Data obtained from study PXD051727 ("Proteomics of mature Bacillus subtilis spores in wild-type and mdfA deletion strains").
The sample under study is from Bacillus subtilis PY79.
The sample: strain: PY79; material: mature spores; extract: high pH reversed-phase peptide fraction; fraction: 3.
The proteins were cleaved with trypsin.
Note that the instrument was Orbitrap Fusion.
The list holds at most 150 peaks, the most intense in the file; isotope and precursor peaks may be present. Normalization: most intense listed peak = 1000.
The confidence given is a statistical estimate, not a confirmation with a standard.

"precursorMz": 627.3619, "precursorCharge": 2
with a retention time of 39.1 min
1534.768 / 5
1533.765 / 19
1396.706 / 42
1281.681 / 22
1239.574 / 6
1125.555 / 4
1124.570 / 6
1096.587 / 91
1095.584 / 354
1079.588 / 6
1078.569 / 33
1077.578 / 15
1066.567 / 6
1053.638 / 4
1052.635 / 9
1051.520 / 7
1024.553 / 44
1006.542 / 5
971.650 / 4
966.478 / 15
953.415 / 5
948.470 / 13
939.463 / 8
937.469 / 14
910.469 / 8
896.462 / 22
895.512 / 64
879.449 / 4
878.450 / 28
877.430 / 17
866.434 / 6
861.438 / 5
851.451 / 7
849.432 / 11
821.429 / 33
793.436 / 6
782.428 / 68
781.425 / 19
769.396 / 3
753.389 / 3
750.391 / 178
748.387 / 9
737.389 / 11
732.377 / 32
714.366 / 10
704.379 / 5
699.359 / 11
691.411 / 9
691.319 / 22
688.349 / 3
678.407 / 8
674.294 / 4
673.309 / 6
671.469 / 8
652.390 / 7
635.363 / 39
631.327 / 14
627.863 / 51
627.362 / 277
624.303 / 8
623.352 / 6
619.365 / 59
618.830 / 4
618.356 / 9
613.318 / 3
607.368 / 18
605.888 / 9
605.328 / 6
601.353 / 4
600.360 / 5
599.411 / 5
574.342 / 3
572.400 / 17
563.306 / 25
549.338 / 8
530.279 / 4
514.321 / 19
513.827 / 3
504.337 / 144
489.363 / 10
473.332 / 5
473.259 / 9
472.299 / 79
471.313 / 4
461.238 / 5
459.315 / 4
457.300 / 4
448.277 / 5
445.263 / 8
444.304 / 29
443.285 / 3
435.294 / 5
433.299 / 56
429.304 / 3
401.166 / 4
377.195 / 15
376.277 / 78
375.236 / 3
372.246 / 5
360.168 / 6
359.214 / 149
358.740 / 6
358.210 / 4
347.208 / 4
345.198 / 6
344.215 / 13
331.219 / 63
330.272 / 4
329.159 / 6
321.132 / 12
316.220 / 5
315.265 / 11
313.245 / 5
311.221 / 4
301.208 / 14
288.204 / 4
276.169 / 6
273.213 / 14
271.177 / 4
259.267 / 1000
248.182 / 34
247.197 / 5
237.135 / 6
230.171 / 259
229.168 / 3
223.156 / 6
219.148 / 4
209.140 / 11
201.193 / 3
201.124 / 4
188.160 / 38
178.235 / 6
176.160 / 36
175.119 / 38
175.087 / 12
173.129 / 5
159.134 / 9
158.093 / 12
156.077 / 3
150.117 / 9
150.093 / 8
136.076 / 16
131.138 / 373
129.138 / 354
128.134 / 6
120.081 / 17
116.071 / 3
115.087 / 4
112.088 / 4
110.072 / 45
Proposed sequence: (tmt)-ELYDAGK(tmt), 0.99
Error: +1.9 ppm | Share of listed intensity explained: 48% | Bonds covered: 6 of 6 | Neutral mass: 1252.709 Da | Order taken from the database: none
Ions assigned: 131.138 -> reporter; 129.138 -> reporter; 627.362 -> prec(2+); 230.171 -> intact tag; 750.391 -> b4; 359.214 -> b1; 504.337 -> y3; 472.299 -> b2; 376.277 -> y1; 782.428 -> y5; 895.512 -> y6; 331.219 -> a1; 619.365 -> y4; 433.299 -> y2; 627.863 -> prec(2+) isotope; 635.363 -> b3; 821.429 -> b5; 732.377 -> b4-18; 444.304 -> a2; 878.450 -> b6; 607.368 -> a3; 136.076 -> imm. Y; 618.356 -> prec-18(2+); 793.436 -> a5; 128.134 -> reporter; 879.449 -> b6 isotope; 601.353 -> y4-18